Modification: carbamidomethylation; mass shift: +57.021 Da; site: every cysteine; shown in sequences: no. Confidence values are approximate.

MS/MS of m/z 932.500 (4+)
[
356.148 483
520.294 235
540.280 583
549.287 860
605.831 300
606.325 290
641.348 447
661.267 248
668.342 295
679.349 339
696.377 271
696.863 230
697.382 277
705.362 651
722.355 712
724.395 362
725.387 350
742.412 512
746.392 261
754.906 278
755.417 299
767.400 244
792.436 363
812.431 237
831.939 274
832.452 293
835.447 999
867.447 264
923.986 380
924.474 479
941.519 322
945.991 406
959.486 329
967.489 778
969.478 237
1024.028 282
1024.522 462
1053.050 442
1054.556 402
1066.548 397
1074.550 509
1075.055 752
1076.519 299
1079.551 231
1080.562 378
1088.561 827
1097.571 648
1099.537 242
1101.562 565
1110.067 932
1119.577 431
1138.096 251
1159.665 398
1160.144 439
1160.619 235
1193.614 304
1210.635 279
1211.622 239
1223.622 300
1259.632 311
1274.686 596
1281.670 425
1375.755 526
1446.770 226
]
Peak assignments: 356.15 int PEE; 520.29 y4; 540.28 b10-H2O²⁺; 549.29 b10²⁺; 605.83 b11²⁺; 641.35 b12²⁺; 696.86 b13-NH3²⁺; 705.36 b13²⁺; 722.36 y6; 724.40 b7-H2O; 725.39 b7-NH3; 742.41 b7; 746.39 b14-NH3²⁺; 754.91 b14²⁺; 831.94 b16-H2O²⁺; 835.45 y7; 923.99 y17²⁺; 967.49 y18²⁺; 1024.03 y19²⁺; 1024.52 b20-H2O²⁺; 1053.05 b21-H2O²⁺; 1074.55 y20²⁺; 1075.06 y20²⁺ iso1; 1079.55 b10-H2O; 1101.56 y10-H2O; 1110.07 y21²⁺; 1119.58 y10; 1193.61 b11-NH3; 1210.64 b11; 1223.62 y23²⁺; 1281.67 b12; 1446.77 b28²⁺
Matches:
  QSKPVTTPEEIAQVATISANGDKEIGNIISDAMK[Carbamyl]K	35%

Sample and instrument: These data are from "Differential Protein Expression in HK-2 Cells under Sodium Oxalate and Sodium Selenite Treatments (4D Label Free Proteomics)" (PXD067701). Sample species: Homo sapiens. Recorded for this sample: strain: HK-2; material: cells. Proteins were proteolysed with trypsin. The peptide ions were fragmented by HCD; the mass spectrometer was Q Exactive.